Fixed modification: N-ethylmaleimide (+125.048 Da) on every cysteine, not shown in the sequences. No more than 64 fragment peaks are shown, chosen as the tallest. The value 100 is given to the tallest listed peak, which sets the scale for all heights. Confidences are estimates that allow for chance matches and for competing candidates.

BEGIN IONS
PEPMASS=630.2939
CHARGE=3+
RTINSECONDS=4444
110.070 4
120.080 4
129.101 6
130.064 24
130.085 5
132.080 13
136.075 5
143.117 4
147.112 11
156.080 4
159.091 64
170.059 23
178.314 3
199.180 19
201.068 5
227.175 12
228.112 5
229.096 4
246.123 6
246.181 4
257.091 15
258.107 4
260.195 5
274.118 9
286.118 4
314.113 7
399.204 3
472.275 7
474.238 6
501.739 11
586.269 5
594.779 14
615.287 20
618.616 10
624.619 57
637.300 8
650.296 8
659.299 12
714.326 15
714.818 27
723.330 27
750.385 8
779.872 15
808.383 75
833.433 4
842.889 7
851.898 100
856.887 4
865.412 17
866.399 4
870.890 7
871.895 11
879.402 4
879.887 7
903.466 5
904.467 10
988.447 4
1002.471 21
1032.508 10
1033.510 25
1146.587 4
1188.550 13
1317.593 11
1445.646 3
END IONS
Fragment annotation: 110.070 is Imm-H | 129.101 is y_1-H2O | 130.085 is y_1-NH3 | 136.075 is Imm-Y | 147.112 is y_1 | 159.091 is Imm-W | 246.123 is a_2 | 246.181 is y_2 | 258.107 is int(QE) | 274.118 is b_2 | 474.238 is y_3 | 501.739 is y_7(2+) | 586.269 is y_8-NH3(2+) | 594.779 is y_8(2+) | 624.619 is precursor-NH3(3+) | 637.300 is y_4 | 650.296 is y_9-H2O(2+) | 659.299 is y_9(2+) | 714.326 is y_10-H2O(2+) | 714.818 is y_10-NH3(2+) | 723.330 is y_10(2+) | 750.385 is y_5 | 779.872 is y_11(2+) | 808.383 is y_12(2+) | 842.889 is y_13-H2O(2+) | 851.898 is y_13(2+) | 865.412 is y_6 | 1002.471 is y_7 | 1188.550 is y_8 | 1317.593 is y_9 | 1445.646 is y_10
Possible sequences:
* WSGIQEWHDLYCVK - firm
Modified residues: only the fixed ones; Monoisotopic mass: 1887.8614 Da; Mass error: -0.8 ppm; Intensity explained: 67%; Cleavages seen: 13 of 13; Measured neutral mass: 1887.860 Da

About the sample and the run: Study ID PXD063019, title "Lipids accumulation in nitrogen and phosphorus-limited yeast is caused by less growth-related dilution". The study covers Yarrowia lipolytica and Rhodotorula toruloides. Proteins were subjected to digestion with trypsin. Fragmented using HCD.